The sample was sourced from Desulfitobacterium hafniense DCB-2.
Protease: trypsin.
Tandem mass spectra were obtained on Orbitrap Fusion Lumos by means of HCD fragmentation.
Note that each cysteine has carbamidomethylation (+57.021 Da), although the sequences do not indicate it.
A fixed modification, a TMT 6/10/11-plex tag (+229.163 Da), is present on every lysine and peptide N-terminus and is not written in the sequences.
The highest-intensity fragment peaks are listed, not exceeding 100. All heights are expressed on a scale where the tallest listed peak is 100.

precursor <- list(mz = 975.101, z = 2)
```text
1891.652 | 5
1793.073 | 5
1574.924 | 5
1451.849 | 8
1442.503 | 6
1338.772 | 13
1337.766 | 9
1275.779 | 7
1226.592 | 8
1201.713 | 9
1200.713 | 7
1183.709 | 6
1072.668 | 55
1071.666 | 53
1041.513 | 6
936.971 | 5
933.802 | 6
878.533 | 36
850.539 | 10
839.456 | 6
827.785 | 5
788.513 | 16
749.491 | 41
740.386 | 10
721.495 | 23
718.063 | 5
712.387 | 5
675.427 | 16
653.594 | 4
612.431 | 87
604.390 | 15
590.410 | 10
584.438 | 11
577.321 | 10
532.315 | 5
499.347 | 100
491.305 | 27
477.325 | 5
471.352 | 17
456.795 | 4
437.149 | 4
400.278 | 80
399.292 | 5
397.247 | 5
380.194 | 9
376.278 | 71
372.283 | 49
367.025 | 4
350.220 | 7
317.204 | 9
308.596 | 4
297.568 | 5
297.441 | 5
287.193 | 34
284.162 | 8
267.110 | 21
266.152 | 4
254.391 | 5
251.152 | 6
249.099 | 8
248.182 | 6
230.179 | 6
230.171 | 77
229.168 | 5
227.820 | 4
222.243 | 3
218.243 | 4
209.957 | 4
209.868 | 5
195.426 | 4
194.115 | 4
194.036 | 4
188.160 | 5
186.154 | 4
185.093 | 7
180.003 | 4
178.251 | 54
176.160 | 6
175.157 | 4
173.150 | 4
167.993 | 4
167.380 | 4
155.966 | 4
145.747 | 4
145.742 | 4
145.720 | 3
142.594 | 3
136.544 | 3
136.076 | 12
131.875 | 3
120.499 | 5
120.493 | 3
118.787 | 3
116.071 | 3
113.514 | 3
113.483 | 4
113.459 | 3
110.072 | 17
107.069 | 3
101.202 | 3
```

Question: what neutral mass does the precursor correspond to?
It is 1948.187 Da, since (m/z − 1.00728) × 2 gives that value.

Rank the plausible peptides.
GIVLHEPSVLAIDK [very high]

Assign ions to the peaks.
110.072: immonium H
185.093: int(PS)
230.171: intact tag
249.099: int(HE-H2O)
251.152: int(LH)
266.152: int(PSV-H2O)
267.110: int(HE)
284.162: int(PSV)
287.193: b1
350.220: int(VLH)
372.283: a2
376.278: y1
380.194: int(LHE)
397.247: int(PSVL)
400.278: b2
471.352: a3
491.305: y2
499.347: b3
584.438: a4
604.390: y3
612.431: b4
675.427: y4
721.495: a5
749.491: b5
788.513: y5
850.539: a6
878.533: b6
1071.666: y8
1072.668: y8 13C
1200.713: y9
1201.713: y9 13C
1337.766: y10
1338.772: y10 13C

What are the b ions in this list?
b1, b2, b3, b4, b5 and b6.

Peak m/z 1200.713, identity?
m/z 1200.713 is y9: the last 9 residues (EPSVLAIDK), charge 1+.